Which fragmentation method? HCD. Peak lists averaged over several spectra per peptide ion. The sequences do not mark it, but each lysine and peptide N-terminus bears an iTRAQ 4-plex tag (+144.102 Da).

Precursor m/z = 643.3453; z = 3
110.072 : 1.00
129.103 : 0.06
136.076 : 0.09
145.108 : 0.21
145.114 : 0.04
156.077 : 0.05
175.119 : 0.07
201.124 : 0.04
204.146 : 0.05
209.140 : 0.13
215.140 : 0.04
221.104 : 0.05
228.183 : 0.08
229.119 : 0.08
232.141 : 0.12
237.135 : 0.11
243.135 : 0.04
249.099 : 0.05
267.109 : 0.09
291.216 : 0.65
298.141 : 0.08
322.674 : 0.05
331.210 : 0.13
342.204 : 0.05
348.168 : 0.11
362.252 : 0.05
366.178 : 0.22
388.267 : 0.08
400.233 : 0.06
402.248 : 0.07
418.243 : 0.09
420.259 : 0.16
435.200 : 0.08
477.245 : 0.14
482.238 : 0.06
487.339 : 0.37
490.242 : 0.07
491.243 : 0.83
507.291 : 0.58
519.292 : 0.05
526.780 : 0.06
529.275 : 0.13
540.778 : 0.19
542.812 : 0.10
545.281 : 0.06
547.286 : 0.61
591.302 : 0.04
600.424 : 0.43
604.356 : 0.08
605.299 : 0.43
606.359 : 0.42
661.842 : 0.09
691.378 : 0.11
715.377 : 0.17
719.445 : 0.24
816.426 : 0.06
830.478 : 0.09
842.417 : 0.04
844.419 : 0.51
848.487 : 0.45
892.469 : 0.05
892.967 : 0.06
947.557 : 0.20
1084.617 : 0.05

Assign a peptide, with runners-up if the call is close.
* SVSEPAEHVEIVSEK: near certain

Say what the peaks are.
110.072 [imm H] | 491.243 [b8++] | 291.216 [y1] | 547.286 [b4] | 507.291 [y3] | 844.419 [b7] | 848.487 [y6] | 605.299 [b10++] | 606.359 [y4] | 719.445 [y5] | 366.178 [internal EHV] | 145.108 [whole tag] | 947.557 [y7] | 540.778 [b9++] | 715.377 [b6] | 420.259 [y2] | 209.140 [internal HV-CO] | 529.275 [b4-H2O] | 331.210 [b2] | 232.141 [b1] | 348.168 [internal EHV-H2O] | 691.378 [y11++] | 237.135 [internal HV] | 542.812 [y8++] | 267.109 [internal EH] | 661.842 [b11++] | 830.478 [y6-H2O] | 418.243 [b3] | 435.200 [internal PAEH] | 298.141 [internal EPA] | 229.119 [internal VE] | 402.248 [y2-H2O] | 816.426 [a7] | 400.233 [b3-H2O] | 482.238 [b8-H2O++] | 1084.617 [y8] | 519.292 [a4] | 249.099 [internal EH-H2O] | 342.204 [internal VEI] | 204.146 [a1] | 201.124 [internal VE-CO] | 215.140 [internal EI-CO] | 243.135 [internal EI]

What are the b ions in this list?
b1, b2, b3, b4, b6, b7, b8, b9, b10 and b11.

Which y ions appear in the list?
y1, y2, y3, y4, y5, y6, y7, y8 and y11.

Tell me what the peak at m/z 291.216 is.
m/z: 291.216 | Ion: y1 | Description: the last residue (K), charge 1+